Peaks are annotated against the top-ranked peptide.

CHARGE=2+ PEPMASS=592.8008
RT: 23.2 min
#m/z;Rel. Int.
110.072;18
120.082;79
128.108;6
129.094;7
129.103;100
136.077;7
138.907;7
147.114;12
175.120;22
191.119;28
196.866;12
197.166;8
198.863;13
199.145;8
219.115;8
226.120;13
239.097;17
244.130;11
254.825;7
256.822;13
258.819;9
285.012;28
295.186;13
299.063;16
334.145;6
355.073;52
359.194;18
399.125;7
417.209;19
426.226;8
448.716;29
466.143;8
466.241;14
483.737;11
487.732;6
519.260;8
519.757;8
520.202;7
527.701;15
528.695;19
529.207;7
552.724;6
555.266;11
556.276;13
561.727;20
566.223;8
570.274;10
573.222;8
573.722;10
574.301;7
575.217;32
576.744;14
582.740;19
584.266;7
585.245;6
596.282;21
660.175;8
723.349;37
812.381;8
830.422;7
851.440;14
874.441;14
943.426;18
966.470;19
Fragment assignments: y1-H2O at 129.10 | immonium H at 110.07 | y3 at 359.19 | y8 at 943.43 | y1 at 147.11 | y2-H2O at 244.13 | y7 at 812.38
Best hit: KLMMANHPDK, probability 0.90
Mods: none
Elemental formula: C50H85N15O14S2
Calculated mass: 1183.5842 Da
Mass error: +2.4 ppm
Explained intensity: 18%
Bonds covered: 4 of 9
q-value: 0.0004
Protein's organism: Candida albicans
Stretches of unproven order: K1-L2, M4-H7, P8-D9

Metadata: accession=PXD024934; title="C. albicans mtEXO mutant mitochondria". Origin (species): Candida albicans. Recorded for this sample: material: isolated mitochondria; extract: FASP trypsin digest. Digest: trypsin. Fragmentation: HCD; instrument: LTQ Orbitrap Elite.